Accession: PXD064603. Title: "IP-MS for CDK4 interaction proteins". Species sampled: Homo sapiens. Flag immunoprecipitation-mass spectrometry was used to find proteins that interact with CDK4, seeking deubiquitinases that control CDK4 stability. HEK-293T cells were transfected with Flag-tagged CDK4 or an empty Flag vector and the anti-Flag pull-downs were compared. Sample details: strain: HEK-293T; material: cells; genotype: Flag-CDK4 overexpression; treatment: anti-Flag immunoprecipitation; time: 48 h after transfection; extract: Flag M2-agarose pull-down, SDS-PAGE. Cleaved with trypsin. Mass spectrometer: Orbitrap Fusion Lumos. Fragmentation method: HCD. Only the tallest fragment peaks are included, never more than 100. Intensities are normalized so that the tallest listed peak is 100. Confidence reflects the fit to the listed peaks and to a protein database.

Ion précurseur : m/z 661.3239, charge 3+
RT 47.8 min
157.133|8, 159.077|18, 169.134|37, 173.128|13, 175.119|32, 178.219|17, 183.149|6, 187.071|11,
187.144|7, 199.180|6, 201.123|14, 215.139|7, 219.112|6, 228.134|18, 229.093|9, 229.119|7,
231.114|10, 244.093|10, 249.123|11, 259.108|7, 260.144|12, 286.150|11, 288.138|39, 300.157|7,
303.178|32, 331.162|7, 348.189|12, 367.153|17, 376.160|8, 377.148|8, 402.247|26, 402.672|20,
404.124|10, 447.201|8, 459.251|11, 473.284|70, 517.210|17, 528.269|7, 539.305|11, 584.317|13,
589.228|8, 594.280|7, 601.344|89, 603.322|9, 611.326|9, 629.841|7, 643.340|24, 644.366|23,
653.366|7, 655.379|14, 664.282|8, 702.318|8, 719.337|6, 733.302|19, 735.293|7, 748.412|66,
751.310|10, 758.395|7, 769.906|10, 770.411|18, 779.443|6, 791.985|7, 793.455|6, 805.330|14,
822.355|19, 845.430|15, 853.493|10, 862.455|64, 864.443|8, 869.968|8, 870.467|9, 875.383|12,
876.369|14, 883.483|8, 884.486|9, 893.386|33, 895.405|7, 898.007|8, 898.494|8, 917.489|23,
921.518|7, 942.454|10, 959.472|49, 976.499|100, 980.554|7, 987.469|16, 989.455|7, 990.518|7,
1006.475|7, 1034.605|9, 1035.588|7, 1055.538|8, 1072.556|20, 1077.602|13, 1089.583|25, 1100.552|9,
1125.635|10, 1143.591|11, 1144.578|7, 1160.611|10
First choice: (+43.01)-LMNDFSAALNNFQAVQR
P(correct): 0.50
What each peak is:
175.119,y1
303.178,y2
402.247,y3
473.284,y4
601.344,y5
748.412,y6
862.455,y7
976.499,y8
1089.583,y9
1160.611,y10
288.138,b2
517.210,b4
664.282,b5
751.310,b6
822.355,b7
893.386,b8
1006.475,b9
286.150,y2-NH3
584.317,y5-NH3
845.430,y7-NH3
959.472,y8-NH3
1072.556,y9-NH3
1143.591,y10-NH3
733.302,b6-H2O
260.144,a2
159.077,internal SA
228.134,internal LN
229.093,internal NN
376.160,internal NNF
377.148,internal NDF